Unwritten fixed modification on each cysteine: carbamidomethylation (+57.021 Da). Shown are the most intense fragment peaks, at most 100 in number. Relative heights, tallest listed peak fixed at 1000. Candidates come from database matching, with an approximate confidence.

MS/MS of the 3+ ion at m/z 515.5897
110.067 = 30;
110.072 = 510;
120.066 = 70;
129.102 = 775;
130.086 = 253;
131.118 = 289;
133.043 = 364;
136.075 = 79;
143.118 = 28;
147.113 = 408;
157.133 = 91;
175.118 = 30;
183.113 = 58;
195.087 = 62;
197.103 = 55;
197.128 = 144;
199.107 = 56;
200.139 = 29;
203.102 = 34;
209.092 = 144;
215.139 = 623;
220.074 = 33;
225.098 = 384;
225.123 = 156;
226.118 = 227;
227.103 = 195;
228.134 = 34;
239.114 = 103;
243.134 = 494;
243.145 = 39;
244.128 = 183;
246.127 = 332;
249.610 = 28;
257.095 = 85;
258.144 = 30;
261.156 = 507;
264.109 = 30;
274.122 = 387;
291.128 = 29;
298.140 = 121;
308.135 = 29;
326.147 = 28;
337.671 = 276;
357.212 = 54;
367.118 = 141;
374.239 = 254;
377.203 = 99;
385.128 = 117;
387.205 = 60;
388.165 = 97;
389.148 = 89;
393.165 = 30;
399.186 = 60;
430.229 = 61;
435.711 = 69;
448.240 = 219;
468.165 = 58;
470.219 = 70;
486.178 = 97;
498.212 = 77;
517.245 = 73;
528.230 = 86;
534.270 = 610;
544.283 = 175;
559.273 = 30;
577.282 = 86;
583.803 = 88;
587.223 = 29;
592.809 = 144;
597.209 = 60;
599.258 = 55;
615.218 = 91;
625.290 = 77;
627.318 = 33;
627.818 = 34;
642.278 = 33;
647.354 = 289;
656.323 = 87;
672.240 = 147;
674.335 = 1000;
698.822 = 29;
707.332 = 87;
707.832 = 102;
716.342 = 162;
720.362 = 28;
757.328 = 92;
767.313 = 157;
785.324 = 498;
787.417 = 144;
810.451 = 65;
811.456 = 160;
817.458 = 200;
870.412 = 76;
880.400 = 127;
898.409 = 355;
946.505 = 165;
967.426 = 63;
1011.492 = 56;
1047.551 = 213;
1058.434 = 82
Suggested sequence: ICSHTEGLICLNK - near certain, 99%
Chemical formula: C64H109N19O21S2; Precursor mass error: -0.9 ppm; Explained intensity: 58%; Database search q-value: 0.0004; From protein: Mucin-5AC (MUC5AC, P98088); Taxon: Homo sapiens; Precursor neutral mass: 1543.747 Da; Specificity: one end was not made by the enzyme; Order not fixed by the main ion series: none
Ion assignments:
110.072	Imm-H
129.102	y1-18
130.086	y1-17
133.043	Imm-C(cam)
147.113	y1
197.103	int(SH-28)
200.139	int(LN-28)
225.098	int(SH)
228.134	int(LN)
239.114	int(HT)
243.145	y2-18
244.128	y2-17
246.127	a2
249.610	b4^2
261.156	y2
274.122	b2
291.128	b5-18^2
308.135	int(SHT-18)
326.147	int(SHT)
357.212	y3-17
367.118	int(CSH-18)
374.239	y3
385.128	int(CSH)
387.205	int(LIC)
388.165	int(CLN)
393.165	b7^2
470.219	a4
486.178	int(CSHT)
498.212	b4
517.245	y4-17
534.270	y4
583.803	y10-18^2
592.809	y10^2
599.258	b5
627.318	y11-18^2
627.818	y11-18^2 M+1
647.354	y5
707.332	y12-18^2
707.832	y12-17^2
716.342	y12^2
757.328	a7
767.313	b7-18
785.324	b7
817.458	y7
870.412	a8
880.400	b8-18
898.409	b8
946.505	y8
1011.492	b9
1047.551	y9

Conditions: Sample from Homo sapiens. The study asks whether elexacaftor/tezacaftor/ivacaftor (ETI) modulator therapy shifts the cystic fibrosis sputum proteome toward health. Sputum from people with cystic fibrosis was sampled before and after starting ETI and compared with sputum from healthy volunteers and with repeat samples from patients not eligible for ETI, using label-free proteomics. Sputum solubilised with DTT in PBS, centrifuged; RapiGest, iodoacetamide alkylation, trypsin digestion, Evotip C18 desalting; label-free nano-LC-MS/MS on Q Exactive HF, 35 min gradient, data-dependent top-16 HCD, positive mode. Experimental condition: material: sputum. Digestion of the proteins employed trypsin. Mass spectrometer used: Q Exactive HF.